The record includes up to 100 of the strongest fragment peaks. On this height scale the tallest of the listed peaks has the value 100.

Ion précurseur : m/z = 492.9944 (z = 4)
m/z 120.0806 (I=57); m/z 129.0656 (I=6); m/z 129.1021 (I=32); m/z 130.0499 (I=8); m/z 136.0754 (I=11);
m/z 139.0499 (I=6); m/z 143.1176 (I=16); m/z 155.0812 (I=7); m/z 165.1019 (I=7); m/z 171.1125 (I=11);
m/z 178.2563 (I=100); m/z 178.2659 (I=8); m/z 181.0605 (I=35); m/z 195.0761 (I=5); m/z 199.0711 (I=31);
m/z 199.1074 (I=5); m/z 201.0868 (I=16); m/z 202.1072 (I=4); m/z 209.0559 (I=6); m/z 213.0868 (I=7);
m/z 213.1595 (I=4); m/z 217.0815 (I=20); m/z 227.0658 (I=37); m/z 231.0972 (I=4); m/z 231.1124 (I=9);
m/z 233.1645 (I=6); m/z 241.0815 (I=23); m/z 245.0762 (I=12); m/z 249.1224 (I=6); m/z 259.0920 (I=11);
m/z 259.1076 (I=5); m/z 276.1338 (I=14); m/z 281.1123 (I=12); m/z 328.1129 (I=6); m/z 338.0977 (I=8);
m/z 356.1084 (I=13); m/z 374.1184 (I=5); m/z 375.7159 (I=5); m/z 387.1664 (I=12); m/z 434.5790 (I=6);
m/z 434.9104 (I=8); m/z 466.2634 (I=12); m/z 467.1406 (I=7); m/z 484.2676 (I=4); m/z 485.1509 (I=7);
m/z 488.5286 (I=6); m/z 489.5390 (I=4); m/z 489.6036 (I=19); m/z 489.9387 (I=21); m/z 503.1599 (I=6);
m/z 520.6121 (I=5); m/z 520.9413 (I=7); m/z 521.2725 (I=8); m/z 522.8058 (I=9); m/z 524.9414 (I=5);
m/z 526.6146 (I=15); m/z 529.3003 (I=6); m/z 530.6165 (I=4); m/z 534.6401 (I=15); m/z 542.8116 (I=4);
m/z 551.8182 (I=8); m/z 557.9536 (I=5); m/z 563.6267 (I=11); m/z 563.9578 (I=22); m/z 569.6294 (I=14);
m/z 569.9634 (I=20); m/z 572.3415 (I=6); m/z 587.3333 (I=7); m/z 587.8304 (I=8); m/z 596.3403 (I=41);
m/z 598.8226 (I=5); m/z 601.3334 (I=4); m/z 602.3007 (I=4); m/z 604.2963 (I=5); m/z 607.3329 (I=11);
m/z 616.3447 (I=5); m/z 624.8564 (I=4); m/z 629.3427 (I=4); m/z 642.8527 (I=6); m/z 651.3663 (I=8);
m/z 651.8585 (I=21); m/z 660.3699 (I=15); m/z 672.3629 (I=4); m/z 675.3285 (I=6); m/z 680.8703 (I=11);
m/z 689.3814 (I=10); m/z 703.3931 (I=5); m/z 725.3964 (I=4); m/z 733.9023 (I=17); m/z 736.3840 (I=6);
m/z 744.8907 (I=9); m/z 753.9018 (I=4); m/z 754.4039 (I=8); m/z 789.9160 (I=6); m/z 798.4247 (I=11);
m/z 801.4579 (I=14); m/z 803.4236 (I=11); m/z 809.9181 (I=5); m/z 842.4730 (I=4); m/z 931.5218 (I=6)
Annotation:
120.0806	imm F
201.0868	y2-H2O
217.0815	a2
227.0658	b2-H2O
245.0762	b2
356.1084	b3-H2O
374.1184	b3
466.2634	y8(2+)
485.1509	b4-H2O
489.6036	y12(3+)
489.9387	y12(3+) M+1
503.1599	b4
522.8058	y9(2+)
587.3333	y10-H2O(2+)
587.8304	y10-NH3(2+)
596.3403	y10(2+)
604.2963	y5
651.3663	y11-H2O(2+)
651.8585	y11-NH3(2+)
660.3699	y11(2+)
675.3285	y6
725.3964	y12-NH3(2+)
733.9023	y12(2+)
789.9160	y13-NH3(2+)
798.4247	y13(2+)
803.4236	y7
931.5218	y8
Call: EDEEFQFIKKAKEQEA (prob. 0.99)
Modified residues: none
Calculated mass: 1967.9476 Da
Precursor error: +0.4 ppm
Intensity explained: 35%
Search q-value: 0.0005
Protein match: Microfibrillar-associated protein 1 (MFAP1, P55081)
Organism: Homo sapiens
Observed mass: 1967.948 Da

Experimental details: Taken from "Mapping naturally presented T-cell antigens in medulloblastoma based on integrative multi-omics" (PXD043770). Taxonomy: Homo sapiens. Tissue lysed in CHAPS buffer; HLA-I (W6/32) and HLA-II (Tü39/L243) immunoaffinity purification, TFA elution, ultrafiltration; some ZipTip C18 desalted, others direct injection; label-free DDA on Orbitrap Fusion Lumos. Recorded for this sample: material: brain tumor tissue; clinical group: medulloblastoma; extract: HLA class II immunoprecipitation (Tü39 and L243). The analysis was done without digesting the sample with a protease. Instrument used: Orbitrap Fusion Lumos. Fragmentation used: HCD.